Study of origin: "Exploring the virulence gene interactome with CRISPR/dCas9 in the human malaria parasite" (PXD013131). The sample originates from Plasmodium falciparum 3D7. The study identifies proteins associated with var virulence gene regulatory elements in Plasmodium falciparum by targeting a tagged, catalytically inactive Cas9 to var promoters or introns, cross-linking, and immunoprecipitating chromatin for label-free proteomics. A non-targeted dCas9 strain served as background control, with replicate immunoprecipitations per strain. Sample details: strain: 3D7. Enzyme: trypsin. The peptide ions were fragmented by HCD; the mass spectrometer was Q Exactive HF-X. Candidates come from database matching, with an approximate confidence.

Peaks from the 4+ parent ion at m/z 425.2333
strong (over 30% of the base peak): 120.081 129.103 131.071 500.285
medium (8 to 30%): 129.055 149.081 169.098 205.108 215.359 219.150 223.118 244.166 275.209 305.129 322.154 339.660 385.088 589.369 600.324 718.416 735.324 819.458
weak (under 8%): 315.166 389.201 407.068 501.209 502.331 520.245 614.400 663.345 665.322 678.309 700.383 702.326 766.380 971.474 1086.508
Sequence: FVFKDEITESNIKK
Match confidence: 0.90
Monoisotopic mass: 1696.9036 Da
Precursor mass error: +0.3 ppm
Intensity explained: 46%
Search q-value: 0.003
Source protein: Thioredoxin-like mero protein (PF3D7_1104400, Q8IIV8)
Protein's organism: Plasmodium falciparum
Observed mass: 1696.904 Da
Peak labels: 120.081 (Imm-F), 129.103 (y1-18), 219.150 (a2), 275.209 (y2), 315.166 (SNI internal), 502.331 (y4), 520.245 (FKDE internal), 589.369 (y5), 718.416 (y6), 766.380 (b6), 819.458 (y7)